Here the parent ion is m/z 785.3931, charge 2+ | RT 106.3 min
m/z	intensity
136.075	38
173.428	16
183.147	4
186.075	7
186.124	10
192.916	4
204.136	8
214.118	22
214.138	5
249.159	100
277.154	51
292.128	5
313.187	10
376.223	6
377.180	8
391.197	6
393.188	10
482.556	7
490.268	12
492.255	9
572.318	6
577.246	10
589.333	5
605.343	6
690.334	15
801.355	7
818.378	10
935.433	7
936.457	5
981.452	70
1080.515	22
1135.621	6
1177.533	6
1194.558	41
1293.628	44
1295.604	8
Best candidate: YIVNVYQIS[Formyl]EEGK
How sure: 85%
PTMs: formylation on S9 | Chemical formula: C71H108N16O24 | Explained intensity: 84% | Cleavages seen: 8 of 12 | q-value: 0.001 | Protein match: Fibronectin (Fn1, P11276) | Protein's organism: Mus musculus | Observed mass: 1568.772 Da
Peak labels: Y immonium at 136.075, y2-H2O at 186.124, y2 at 204.136, internal VN at 214.118, a2 at 249.159, b2 at 277.154, internal YQ at 292.128, internal VNV at 313.187, b3 at 376.223, internal NVY at 377.180, internal VYQ at 391.197, b4 at 490.268, y5 at 577.246, b5 at 589.333, y6 at 690.334, y7-NH3 at 801.355, y7 at 818.378, y8 at 981.452, y9 at 1080.515, y10-NH3 at 1177.533, y10 at 1194.558, y11 at 1293.628

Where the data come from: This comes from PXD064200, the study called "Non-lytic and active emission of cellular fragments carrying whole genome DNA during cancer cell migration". Sample source (organism): Mus musculus. The protease used was trypsin. Measured on Orbitrap Fusion.